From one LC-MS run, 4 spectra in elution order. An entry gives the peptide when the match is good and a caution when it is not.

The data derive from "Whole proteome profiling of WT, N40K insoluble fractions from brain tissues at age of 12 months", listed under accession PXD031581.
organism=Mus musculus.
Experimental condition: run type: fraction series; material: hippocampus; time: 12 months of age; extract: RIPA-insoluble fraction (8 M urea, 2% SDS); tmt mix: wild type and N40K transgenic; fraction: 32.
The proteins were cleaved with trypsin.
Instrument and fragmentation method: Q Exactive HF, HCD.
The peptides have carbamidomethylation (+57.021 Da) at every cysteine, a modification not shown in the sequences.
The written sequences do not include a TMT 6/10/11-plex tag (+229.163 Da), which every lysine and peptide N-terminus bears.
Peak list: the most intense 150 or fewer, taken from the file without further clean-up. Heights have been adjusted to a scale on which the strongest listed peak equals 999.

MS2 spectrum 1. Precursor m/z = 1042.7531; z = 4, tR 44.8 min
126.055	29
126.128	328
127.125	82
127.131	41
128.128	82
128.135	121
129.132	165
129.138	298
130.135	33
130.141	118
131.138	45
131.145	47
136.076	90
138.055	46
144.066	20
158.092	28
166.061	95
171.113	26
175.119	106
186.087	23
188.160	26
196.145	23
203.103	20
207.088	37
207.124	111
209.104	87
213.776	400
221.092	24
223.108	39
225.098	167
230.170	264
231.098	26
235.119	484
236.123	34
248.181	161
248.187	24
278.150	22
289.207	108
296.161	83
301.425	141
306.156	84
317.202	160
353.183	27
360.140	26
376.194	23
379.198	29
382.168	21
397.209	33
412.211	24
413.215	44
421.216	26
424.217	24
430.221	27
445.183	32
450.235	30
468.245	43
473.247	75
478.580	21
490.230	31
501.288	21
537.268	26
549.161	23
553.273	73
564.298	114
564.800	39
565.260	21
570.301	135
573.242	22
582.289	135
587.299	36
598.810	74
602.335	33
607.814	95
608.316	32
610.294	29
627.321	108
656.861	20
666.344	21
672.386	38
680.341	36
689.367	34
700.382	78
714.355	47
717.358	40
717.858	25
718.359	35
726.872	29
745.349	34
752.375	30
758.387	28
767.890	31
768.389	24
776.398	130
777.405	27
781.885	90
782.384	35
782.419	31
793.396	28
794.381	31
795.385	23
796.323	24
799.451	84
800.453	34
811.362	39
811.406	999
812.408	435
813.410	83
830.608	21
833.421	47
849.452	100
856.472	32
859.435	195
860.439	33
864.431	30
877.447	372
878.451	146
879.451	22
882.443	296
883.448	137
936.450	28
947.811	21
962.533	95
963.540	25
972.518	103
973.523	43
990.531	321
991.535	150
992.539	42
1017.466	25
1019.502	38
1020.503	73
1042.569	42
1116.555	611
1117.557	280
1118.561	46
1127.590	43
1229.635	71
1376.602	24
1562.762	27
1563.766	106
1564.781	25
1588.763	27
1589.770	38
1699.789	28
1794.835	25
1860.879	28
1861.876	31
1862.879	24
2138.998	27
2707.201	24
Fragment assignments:
| m/z | ion |
|---|---|
| 175.12 | y1 +R |
| 376.19 | y4 +GSG |
| 473.25 | y5 +P |
| 570.30 | y6 +P |
| 627.32 | y7 +G |
| 714.36 | y8 +S |
| 811.41 | y9 +P |
| 882.44 | y10 +A |
| 1019.50 | y11 +H |
| 1116.56 | y12 +P |
| 1229.64 | y13 +L |
| 1588.76 | y16 +TEE |
| 1860.88 | y19 +GSQ |
| 317.20 | b1 +S |
| 501.29 | b3 +PS |
| 602.34 | b4 +T |
| 689.37 | b5 +S |
| 776.40 | b6 +S |
| 877.45 | b7 +T |
| 990.53 | b8 +I |
| 1127.59 | b9 +H |
| 564.30 | b9^2 |
| 607.81 | b10^2 +S |
| 1562.76 | b13 +YGQ |
| 781.89 | b13^2 |
| 158.09 | y1-NH3 |
| 553.27 | y6-NH3 |
| 610.29 | y7-NH3 |
| 793.40 | y9-H2O |
| 794.38 | y9-NH3 |
| 864.43 | y10-H2O |
| 1699.79 | y17-NH3 |
| 758.39 | b6-H2O |
| 859.44 | b7-H2O |
| 972.52 | b8-H2O |
| 598.81 | b10-H2O^2 |
| 680.34 | b11-H2O^2 |
| 289.21 | a1 |
| 849.45 | a7 |
| 962.53 | a8 |
| 186.09 | internal GQ |
| 203.10 | internal TT |
| 207.09 | internal HS-H2O |
| 207.12 | internal PH-CO |
| 209.10 | internal HA |
| 221.09 | internal YG |
| 225.10 | internal HS |
| 231.10 | internal TE |
| 235.12 | internal PH |
| 278.15 | internal PPT-H2O |
| 296.16 | internal PPT |
| 306.16 | internal PHA |
| 360.14 | internal TEE |
| 397.21 | internal PPTT |
| 424.22 | internal QPPT |
| 445.18 | internal HSYG |
| 468.25 | internal PPTTA |
| 582.29 | internal PPTTAN |
| 136.08 | imm(Y) |
| 230.17 | tag ion |
| 126.13 | tag reporter |
| 127.13 | tag reporter |
| 127.13 | tag reporter |
| 128.13 | tag reporter |
| 128.14 | tag reporter |
| 129.13 | tag reporter |
| 129.14 | tag reporter |
| 130.14 | tag reporter |
| 130.14 | tag reporter |
| 131.14 | tag reporter |
| 131.15 | tag reporter |
| 236.12 | internal PH 13C |
| 564.80 | b9^2 13C |
| 608.32 | b10^2 13C |
| 777.41 | b6 13C |
| 782.38 | b13^2 13C |
| 795.39 | y9-NH3 13C |
| 812.41 | y9 13C |
| 813.41 | y9 13C2 |
| 860.44 | b7-H2O 13C |
| 878.45 | b7 13C |
| 879.45 | b7 13C2 |
| 883.45 | y10 13C |
| 963.54 | a8 13C |
| 973.52 | b8-H2O 13C |
| 991.54 | b8 13C |
| 992.54 | b8 13C2 |
| 1020.50 | y11 13C |
| 1117.56 | y12 13C |
| 1118.56 | y12 13C2 |
| 1563.77 | b13 13C |
| 1564.78 | b13 13C2 |
| 1589.77 | y16 13C |
| 1861.88 | y19 13C |
| 1862.88 | y19 13C2 |
First choice: SPSTSSTIHSYGQPPTTANYGSQTEELPHAPSGPPGSGR as its M+1 isotope - 85%; alternatively SPSTSSTIHSYGQPPTTAN(deam)YGSQTEELPHAPSGPPGSGR - 10%
Modifications: only the fixed ones | Molecular formula: C175[13C]4H273N50[15N]O64 | Matched intensity: 81% | Bonds covered: 23 of 38 | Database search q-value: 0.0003 | From protein: Protein bassoon (Bsn, O88737) | Protein positions: 1414-1452 | Residues whose order the peaks leave open: P2-S3, Y11-Q13, P14-Y20, G21-Q23, T24-E26, G36-G38

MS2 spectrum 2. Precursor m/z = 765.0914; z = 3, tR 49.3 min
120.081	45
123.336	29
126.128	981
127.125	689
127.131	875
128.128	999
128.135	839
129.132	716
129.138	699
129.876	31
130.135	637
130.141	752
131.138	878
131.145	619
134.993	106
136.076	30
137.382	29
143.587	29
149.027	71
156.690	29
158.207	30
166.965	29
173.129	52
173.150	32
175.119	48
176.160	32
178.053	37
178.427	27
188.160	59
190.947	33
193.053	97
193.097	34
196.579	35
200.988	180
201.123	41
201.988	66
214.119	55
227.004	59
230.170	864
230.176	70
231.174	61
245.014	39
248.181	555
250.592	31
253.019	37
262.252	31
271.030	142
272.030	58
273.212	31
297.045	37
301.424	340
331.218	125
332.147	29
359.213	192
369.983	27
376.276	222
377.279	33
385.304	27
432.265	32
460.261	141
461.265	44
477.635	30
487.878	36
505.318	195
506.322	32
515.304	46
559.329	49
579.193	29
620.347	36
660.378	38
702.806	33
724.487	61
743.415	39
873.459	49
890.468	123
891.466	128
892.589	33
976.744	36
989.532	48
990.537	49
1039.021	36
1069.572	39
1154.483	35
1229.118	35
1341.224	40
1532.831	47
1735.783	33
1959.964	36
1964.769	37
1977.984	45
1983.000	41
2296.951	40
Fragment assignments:
| m/z | ion |
|---|---|
| 376.28 | y1 +K |
| 505.32 | y2 +E |
| 620.35 | y3 +N(deam) |
| 359.21 | b1 +E |
| 460.26 | b2 +T |
| 559.33 | b3 +V |
| 660.38 | b4 +T |
| 890.47 | b6 +TE |
| 989.53 | b7 +V |
| 873.46 | y5-NH3 |
| 743.42 | b5-H2O |
| 331.22 | a1 |
| 432.27 | a2 |
| 332.15 | internal TTE |
| 230.17 | tag ion |
| 126.13 | tag reporter |
| 127.13 | tag reporter |
| 127.13 | tag reporter |
| 128.13 | tag reporter |
| 128.14 | tag reporter |
| 129.13 | tag reporter |
| 129.14 | tag reporter |
| 130.14 | tag reporter |
| 130.14 | tag reporter |
| 131.14 | tag reporter |
| 131.15 | tag reporter |
| 231.17 | tag ion 13C |
| 377.28 | y1 13C |
| 461.27 | b2 13C |
| 506.32 | y2 13C |
| 891.47 | b6 13C |
| 990.54 | b7 13C |
First choice: ETVTTEVVNLSNRN(deam)EK as its M+1 isotope - 90%
Modifications: deamidation on N14 | Molecular formula: C91[13C]8H168N24[15N]2O35 | Matched intensity: 76% | Bonds covered: 9 of 15 | From protein: Centrosomal protein of 135 kDa (Cep135, Q6P5D4) | Protein positions: 299-314 | Residues whose order the peaks leave open: T5-E6, V8-R13

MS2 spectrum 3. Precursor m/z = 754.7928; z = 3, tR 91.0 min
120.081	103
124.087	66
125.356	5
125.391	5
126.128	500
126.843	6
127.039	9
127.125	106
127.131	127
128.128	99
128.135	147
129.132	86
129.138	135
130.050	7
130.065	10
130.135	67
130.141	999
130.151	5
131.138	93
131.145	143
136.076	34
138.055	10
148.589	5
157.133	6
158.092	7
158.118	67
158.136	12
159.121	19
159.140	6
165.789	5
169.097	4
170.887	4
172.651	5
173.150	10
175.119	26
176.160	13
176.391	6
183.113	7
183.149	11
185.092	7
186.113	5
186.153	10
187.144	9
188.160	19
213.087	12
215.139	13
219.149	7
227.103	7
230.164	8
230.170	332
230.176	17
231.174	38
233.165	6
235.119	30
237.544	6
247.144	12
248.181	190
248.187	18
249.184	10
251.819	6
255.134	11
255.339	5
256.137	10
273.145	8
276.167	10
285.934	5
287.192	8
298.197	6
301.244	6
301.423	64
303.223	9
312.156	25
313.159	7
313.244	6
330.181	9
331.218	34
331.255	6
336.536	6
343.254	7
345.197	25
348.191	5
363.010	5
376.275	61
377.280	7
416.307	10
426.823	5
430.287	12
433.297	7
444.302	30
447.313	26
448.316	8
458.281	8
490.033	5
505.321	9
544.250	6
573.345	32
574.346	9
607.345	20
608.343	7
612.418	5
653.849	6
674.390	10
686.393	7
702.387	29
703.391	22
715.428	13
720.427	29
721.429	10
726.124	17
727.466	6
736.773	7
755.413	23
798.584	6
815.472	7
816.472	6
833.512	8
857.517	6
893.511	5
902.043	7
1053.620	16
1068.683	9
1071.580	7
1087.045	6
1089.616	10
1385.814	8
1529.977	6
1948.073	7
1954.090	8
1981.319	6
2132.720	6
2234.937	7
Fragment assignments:
| m/z | ion |
|---|---|
| 376.28 | y1 +K |
| 447.31 | y2 +A |
| 607.35 | y3 +C |
| 720.43 | y4 +L |
| 833.51 | y5 +I |
| 331.22 | b1 +T |
| 444.30 | b2 +I |
| 573.35 | b3 +E |
| 702.39 | b4 +E |
| 815.47 | b5 +L |
| 1071.58 | b7 +QQ |
| 430.29 | y2-NH3 |
| 715.43 | y8-NH3^2 |
| 303.22 | a1 |
| 416.31 | a2 |
| 674.39 | a4 |
| 230.17 | tag ion |
| 126.13 | tag reporter |
| 127.13 | tag reporter |
| 127.13 | tag reporter |
| 128.13 | tag reporter |
| 128.14 | tag reporter |
| 129.13 | tag reporter |
| 129.14 | tag reporter |
| 130.14 | tag reporter |
| 130.14 | tag reporter |
| 131.14 | tag reporter |
| 131.15 | tag reporter |
| 231.17 | tag ion 13C |
| 377.28 | y1 13C |
| 448.32 | y2 13C |
| 574.35 | b3 13C |
| 608.34 | y3 13C |
| 703.39 | b4 13C |
| 721.43 | y4 13C |
| 816.47 | b5 13C |
First choice: TIEELQQKILCAK as its M+1 isotope - 98%
Modifications: only the fixed ones | Molecular formula: C92[13C]12H180N21[15N]3O28S | Matched intensity: 71% | Bonds covered: 11 of 12 | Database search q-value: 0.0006 | From protein: Keratin, type I cuticular Ha4 (Krt34, Q9D646) | Protein positions: 109-121 | Residues whose order the peaks leave open: none

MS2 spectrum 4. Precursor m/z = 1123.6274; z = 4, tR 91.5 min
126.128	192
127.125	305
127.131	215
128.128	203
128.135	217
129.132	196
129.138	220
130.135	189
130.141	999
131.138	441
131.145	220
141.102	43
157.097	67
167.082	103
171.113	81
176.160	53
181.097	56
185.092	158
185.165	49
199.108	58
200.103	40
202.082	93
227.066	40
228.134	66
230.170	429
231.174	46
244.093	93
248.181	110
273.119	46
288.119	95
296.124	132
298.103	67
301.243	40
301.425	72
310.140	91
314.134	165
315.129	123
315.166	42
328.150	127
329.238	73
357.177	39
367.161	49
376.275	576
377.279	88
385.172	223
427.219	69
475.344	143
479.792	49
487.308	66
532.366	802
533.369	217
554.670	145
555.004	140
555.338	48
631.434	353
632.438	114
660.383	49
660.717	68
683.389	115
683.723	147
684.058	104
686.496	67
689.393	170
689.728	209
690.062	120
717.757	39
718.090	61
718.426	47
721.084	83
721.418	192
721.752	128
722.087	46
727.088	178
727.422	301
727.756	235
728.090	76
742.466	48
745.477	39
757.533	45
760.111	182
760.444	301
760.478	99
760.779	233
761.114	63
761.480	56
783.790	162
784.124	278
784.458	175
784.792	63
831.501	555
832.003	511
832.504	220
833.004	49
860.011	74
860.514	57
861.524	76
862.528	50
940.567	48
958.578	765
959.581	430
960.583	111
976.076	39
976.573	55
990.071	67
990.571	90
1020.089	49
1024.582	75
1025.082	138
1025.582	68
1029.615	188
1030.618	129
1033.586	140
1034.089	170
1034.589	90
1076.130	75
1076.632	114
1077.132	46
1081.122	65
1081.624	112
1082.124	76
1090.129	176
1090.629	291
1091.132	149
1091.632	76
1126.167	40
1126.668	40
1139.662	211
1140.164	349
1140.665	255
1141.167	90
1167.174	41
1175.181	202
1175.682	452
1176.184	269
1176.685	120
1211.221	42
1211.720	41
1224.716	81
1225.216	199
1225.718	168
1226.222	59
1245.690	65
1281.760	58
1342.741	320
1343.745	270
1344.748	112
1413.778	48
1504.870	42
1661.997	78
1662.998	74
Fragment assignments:
| m/z | ion |
|---|---|
| 376.28 | y1 +K |
| 475.34 | y2 +V |
| 532.37 | y3 +G |
| 631.43 | y4 +V |
| 760.48 | y5 +E |
| 861.52 | y6 +T |
| 958.58 | y7 +P |
| 479.79 | y7^2 |
| 1029.62 | y8 +A |
| 1245.69 | y10 +SE |
| 1342.74 | y11 +P |
| 1413.78 | y12 +A |
| 329.24 | b1 +V |
| 686.50 | b2 +K |
| 757.53 | b3 +A |
| 745.48 | b7^2 |
| 1662.00 | b9 +GD |
| 831.50 | b9^2 |
| 554.67 | b9^3 |
| 860.01 | b10^2 +G |
| 990.07 | b12^2 +PY |
| 660.38 | b12^3 |
| 1033.59 | b13^2 +S |
| 689.39 | b13^3 |
| 1090.13 | b14^2 +L |
| 727.09 | b14^3 |
| 1139.66 | b15^2 +V |
| 760.11 | b15^3 |
| 1175.18 | b16^2 +A |
| 783.79 | b16^3 |
| 1224.72 | b17^2 +V |
| 742.47 | y5-H2O |
| 940.57 | y7-H2O |
| 1024.58 | b13-H2O^2 |
| 1025.08 | b13-NH3^2 |
| 1081.12 | b14-H2O^2 |
| 1081.62 | b14-NH3^2 |
| 301.24 | a1 |
| 157.10 | internal VG |
| 167.08 | internal PS-H2O |
| 171.11 | internal VA |
| 181.10 | internal PT-H2O |
| 185.09 | internal PS |
| 199.11 | internal PT |
| 200.10 | internal AQ |
| 202.08 | internal NS |
| 228.13 | internal IN |
| 244.09 | internal QD |
| 273.12 | internal NSA |
| 288.12 | internal SEA |
| 296.12 | internal PSE-H2O |
| 310.14 | internal PTE-H2O |
| 314.13 | internal PSE |
| 315.13 | internal AQD |
| 315.17 | internal INS |
| 328.15 | internal PTE |
| 385.17 | internal APSE |
| 427.22 | internal PTEV |
| 230.17 | tag ion |
| 126.13 | tag reporter |
| 127.13 | tag reporter |
| 127.13 | tag reporter |
| 128.13 | tag reporter |
| 128.14 | tag reporter |
| 129.13 | tag reporter |
| 129.14 | tag reporter |
| 130.14 | tag reporter |
| 130.14 | tag reporter |
| 131.14 | tag reporter |
| 131.15 | tag reporter |
| 231.17 | tag ion 13C |
| 377.28 | y1 13C |
| 533.37 | y3 13C |
| 555.00 | b9^3 13C |
| 555.34 | b9^3 13C2 |
| 632.44 | y4 13C |
| 660.72 | b12^3 13C |
| 689.73 | b13^3 13C |
| 690.06 | b13^3 13C2 |
| 727.42 | b14^3 13C |
| 727.76 | b14^3 13C2 |
| 728.09 | b14^3 13C3 |
| 760.44 | b15^3 13C |
| 760.78 | b15^3 13C2 |
| 761.11 | b15^3 13C3 |
| 761.48 | y5 13C |
| 784.12 | b16^3 13C |
| 784.46 | b16^3 13C2 |
| 784.79 | b16^3 13C3 |
| 832.00 | b9^2 13C |
| 832.50 | b9^2 13C2 |
| 833.00 | b9^2 13C3 |
| 860.51 | b10^2 13C |
| 862.53 | y6 13C |
| 959.58 | y7 13C |
| 960.58 | y7 13C2 |
| 990.57 | b12^2 13C |
| 1025.58 | b13-NH3^2 13C |
| 1030.62 | y8 13C |
| 1034.09 | b13^2 13C |
| 1034.59 | b13^2 13C2 |
| 1082.12 | b14-NH3^2 13C |
| 1090.63 | b14^2 13C |
| 1091.13 | b14^2 13C2 |
| 1091.63 | b14^2 13C3 |
| 1140.16 | b15^2 13C |
| 1140.67 | b15^2 13C2 |
| 1141.17 | b15^2 13C3 |
| 1175.68 | b16^2 13C |
| 1176.18 | b16^2 13C2 |
| 1176.69 | b16^2 13C3 |
| 1225.22 | b17^2 13C |
| 1225.72 | b17^2 13C2 |
| 1226.22 | b17^2 13C3 |
| 1343.75 | y11 13C |
| 1344.75 | y11 13C2 |
| 1663.00 | b9 13C |
First choice: VKAFNNKGDGPYSLVAVINSAQDAPSEAPTEVGVK as its M+2 isotope - 75%; alternatively VKAFNNKGDGPYSLVAVIN(deam)SAQDAPSEAPTEVGVK as its M+1 isotope - 20%
From protein: Contactin-1 (Cntn1, P12960) | Protein positions: 786-820